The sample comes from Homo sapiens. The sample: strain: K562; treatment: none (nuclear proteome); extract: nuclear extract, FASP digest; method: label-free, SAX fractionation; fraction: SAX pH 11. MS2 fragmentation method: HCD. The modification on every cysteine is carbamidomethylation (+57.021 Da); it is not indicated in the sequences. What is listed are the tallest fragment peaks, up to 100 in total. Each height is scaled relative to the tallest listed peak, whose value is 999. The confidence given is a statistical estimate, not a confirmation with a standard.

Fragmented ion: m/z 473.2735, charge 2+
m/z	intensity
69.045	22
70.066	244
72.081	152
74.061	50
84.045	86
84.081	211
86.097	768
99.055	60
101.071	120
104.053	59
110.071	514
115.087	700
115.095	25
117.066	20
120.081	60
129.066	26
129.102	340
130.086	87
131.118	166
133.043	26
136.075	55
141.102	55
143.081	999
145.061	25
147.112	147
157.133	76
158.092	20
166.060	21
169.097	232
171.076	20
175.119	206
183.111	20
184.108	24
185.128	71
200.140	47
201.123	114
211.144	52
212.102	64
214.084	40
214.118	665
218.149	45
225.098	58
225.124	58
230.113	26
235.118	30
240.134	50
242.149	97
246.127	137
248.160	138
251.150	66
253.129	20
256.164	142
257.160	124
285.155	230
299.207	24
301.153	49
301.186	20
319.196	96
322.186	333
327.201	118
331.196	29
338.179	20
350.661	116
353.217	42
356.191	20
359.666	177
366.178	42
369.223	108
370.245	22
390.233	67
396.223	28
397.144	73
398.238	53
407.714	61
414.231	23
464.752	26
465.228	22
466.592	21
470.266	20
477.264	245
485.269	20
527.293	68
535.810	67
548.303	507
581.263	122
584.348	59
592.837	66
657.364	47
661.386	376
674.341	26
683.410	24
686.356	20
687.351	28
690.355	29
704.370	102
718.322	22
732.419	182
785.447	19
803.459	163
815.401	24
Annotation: y1+ +K 147.112, y2+ +T 248.160, y3+ +A 319.196, y4+ +A 390.233, y5+ +S 477.264, y6+ +A 548.303, y7+ +L 661.386, y7++ 331.196, y8+ +A 732.419, y9+ +A 803.459, b2+ +AA 143.081, b3+ +A 214.118, b4+ +A 285.155, b5+ +L 398.238, y1-H2O+ 129.102, y1-NH3+ 130.086, y3-H2O+ 301.186, y9-H2O+ 785.447, a2+ 115.087, a4+ 257.160, a5+ 370.245, precursor-NH3++ 464.752, internal AL-CO 157.133, internal AL 185.128, internal ASA-H2O 212.102, internal ASA 230.113, internal AAL 256.164, internal AAAL 327.201, imm T 74.061, imm K-NH3 84.081, imm L/I 86.097
Ranked matches:
  AAAALASAATK, probability 99%
Mods: none; Chemical formula: C40H72N12O14; Calculated mass: 944.5291 Da; Share of listed intensity explained: 58%; Bonds covered: 9 of 10; Protein: SWI/SNF complex subunit SMARCC1 (SMARCC1, Q92922); Protein positions: 870-880; Protein's organism: Homo sapiens; Neutral mass: 944.532 Da